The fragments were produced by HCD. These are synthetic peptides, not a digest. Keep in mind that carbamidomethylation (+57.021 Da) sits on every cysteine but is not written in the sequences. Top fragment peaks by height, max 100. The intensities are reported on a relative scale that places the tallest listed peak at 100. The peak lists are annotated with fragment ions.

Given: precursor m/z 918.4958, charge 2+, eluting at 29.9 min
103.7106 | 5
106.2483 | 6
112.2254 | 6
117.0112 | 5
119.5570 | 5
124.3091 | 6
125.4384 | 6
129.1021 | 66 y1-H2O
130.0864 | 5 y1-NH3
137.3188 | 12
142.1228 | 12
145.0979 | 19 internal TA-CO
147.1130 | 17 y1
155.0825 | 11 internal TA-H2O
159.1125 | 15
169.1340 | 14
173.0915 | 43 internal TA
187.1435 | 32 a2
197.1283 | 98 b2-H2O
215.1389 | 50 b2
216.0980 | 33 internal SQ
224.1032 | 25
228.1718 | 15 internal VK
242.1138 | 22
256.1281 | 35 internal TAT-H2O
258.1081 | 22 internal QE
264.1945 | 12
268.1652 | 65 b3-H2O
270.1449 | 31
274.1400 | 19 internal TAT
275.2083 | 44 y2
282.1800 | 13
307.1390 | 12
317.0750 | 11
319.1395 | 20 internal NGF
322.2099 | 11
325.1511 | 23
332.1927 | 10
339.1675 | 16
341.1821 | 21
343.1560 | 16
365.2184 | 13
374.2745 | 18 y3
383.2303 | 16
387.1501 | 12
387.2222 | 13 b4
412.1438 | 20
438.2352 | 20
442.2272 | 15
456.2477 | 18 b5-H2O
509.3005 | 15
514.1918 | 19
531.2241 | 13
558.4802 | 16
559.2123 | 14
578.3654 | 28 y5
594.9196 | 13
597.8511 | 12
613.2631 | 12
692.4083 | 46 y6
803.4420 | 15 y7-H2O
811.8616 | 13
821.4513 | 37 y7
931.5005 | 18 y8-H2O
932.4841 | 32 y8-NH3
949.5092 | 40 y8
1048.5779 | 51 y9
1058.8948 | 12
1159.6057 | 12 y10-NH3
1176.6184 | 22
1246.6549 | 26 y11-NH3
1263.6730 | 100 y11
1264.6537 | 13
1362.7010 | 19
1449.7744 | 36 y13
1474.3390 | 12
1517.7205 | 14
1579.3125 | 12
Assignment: LTATSVSQVQENGFVKK
Reliability: 99%
Elemental formula: C80H134N22O27; Theoretical neutral mass: 1834.9789 Da; Precursor error: -1.0 ppm; Explained intensity: 63%; Neutral mass: 1834.977 Da; Order not fixed by the main ion series: L1-T2, A3-T4, S5-V6, S7-Q8, G13-F14